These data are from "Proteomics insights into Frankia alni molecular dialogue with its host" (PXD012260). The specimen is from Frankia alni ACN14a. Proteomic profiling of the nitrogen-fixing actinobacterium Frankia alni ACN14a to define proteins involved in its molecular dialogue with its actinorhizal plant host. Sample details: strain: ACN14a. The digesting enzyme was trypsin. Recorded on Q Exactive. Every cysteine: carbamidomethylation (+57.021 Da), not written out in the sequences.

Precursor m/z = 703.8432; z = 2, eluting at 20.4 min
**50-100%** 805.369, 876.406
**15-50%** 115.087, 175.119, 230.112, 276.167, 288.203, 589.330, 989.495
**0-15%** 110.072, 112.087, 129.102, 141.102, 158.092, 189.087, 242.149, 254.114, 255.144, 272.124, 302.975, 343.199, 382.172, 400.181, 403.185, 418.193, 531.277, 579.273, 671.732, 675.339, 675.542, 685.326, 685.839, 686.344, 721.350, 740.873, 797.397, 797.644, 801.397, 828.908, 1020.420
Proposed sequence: STTQIAPETSDTR - 0.99
PTMs: none
Precursor error: +2.4 ppm
Explained intensity: 68%
Protein match: DUF3039 domain-containing protein (FRAAL0909, Q0RS90)
Taxon: Frankia alni
Observed mass: 1405.672 Da
Order not fixed by the main ion series: S1-T2, T3-Q4, P7-E8, T9-D11
Fragment annotation: 112.087 = imm. R-NH3 | 158.092 = y1-NH3 | 175.119 = y1 | 189.087 = b2 | 230.112 = internal TQ | 242.149 = internal QI | 272.124 = b3-H2O | 276.167 = y2 | 343.199 = internal TQI | 400.181 = b4-H2O | 403.185 = y7^2+ | 418.193 = b4 | 531.277 = b5 | 579.273 = y5 | 805.369 = y7 | 876.406 = y8 | 989.495 = y9